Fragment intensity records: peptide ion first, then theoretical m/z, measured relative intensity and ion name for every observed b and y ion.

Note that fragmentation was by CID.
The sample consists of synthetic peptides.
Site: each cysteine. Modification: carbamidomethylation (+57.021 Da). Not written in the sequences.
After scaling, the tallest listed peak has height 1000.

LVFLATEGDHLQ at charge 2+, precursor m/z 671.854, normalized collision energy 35
213.160/80 (b2)
260.160/50 (y2)
349.659/10 (y6++)
360.228/320 (b3)
397.219/110 (y3)
473.312/240 (b4)
492.243/20 (y9++)
512.246/140 (y4)
542.277/60 (b10++)
544.349/500 (b5)
565.777/980 (y10++)
569.268/660 (y5)
598.819/230 (b11++)
615.312/40 (y11++)
645.397/210 (b6)
698.310/360 (y6)
774.440/270 (b7)
799.358/1000 (y7)
831.461/70 (b8)
870.395/990 (y8)
946.488/100 (b9)
983.479/340 (y9)
1083.547/130 (b10)
1130.548/500 (y10)
1196.631/400 (b11)

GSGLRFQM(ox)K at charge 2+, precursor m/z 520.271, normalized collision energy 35
294.148/250 (y2)
448.245/500 (y7++)
471.267/500 (b5)
746.394/1000 (b7)
893.430/750 (b8)

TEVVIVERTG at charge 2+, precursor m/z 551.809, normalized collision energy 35
177.087/80 (y2)
231.098/350 (b2)
330.166/420 (b3)
333.188/210 (y3)
337.695/30 (y6++)
387.229/40 (y7++)
429.234/470 (b4)
436.764/50 (y8++)
462.231/480 (y4)
463.769/580 (b8++)
501.285/90 (y9++)
514.293/620 (b9++)
542.318/750 (b5)
561.299/810 (y5)
641.387/300 (b6)
674.383/1000 (y6)
770.429/180 (b7)
773.452/570 (y7)
872.520/460 (y8)
926.531/370 (b8)

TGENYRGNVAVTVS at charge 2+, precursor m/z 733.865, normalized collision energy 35
288.119/32 (b3)
306.166/97 (y3)
405.234/32 (y4)
476.271/65 (y5)
531.752/65 (b10++)
581.286/323 (b11++)
631.810/839 (b12++)
681.344/1000 (b13++)
689.383/32 (y7)
721.326/65 (b6)
892.391/32 (b8)
991.459/226 (b9)
1062.496/194 (b10)
1161.565/677 (b11)
1262.612/65 (b12)